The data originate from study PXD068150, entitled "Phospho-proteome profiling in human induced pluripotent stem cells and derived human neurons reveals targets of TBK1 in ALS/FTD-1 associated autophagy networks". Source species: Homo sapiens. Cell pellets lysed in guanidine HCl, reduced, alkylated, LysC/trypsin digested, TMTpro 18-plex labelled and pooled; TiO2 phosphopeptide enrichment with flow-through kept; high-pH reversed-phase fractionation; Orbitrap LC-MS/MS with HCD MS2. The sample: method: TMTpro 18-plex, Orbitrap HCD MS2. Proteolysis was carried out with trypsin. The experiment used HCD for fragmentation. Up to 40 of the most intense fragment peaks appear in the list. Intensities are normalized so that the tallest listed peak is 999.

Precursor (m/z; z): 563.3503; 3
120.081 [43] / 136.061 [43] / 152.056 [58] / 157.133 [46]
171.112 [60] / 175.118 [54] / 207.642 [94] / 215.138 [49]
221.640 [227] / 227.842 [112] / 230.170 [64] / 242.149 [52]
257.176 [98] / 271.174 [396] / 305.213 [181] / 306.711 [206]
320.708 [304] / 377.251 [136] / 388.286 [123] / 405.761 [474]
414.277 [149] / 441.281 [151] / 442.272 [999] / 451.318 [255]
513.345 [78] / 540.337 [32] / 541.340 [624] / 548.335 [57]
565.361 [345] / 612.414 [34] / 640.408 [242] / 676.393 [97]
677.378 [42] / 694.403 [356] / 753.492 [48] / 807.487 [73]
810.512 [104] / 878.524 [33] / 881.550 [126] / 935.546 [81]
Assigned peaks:
* 451.32 = y1 +K[+304.2071]
* 565.36 = y2 +N
* 694.40 = y3 +E
* 807.49 = y4 +I
* 878.52 = y5 +A
* 935.55 = y6 +G
* 442.27 = b1 +[+304.2071]-H
* 221.64 = b1²⁺
* 541.34 = b2 +V
* 271.17 = b2²⁺
* 640.41 = b3 +V
* 320.71 = b3²⁺
* 753.49 = b4 +L
* 377.25 = b4²⁺
* 810.51 = b5 +G
* 405.76 = b5²⁺
* 881.55 = b6 +A
* 441.28 = b6²⁺
* 548.34 = y2-NH3
* 676.39 = y3-H2O
* 677.38 = y3-NH3
* 414.28 = a1
* 513.35 = a2
* 612.41 = a3
* 171.11 = internal-LG
* 242.15 = internal-LGA
* 305.21 = tag ion
Hits:
1) [+304.2071]-HVVLGAIENK[+304.2071]	0.99
PTMs: a TMTpro tag on the N-terminus and a TMTpro tag on K10
Calculated mass: 1687.0278 Da
Precursor mass error: +0.8 ppm
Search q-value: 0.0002
From protein: N-alpha-acetyltransferase 10 (NAA10, P41227)
Location: 170-179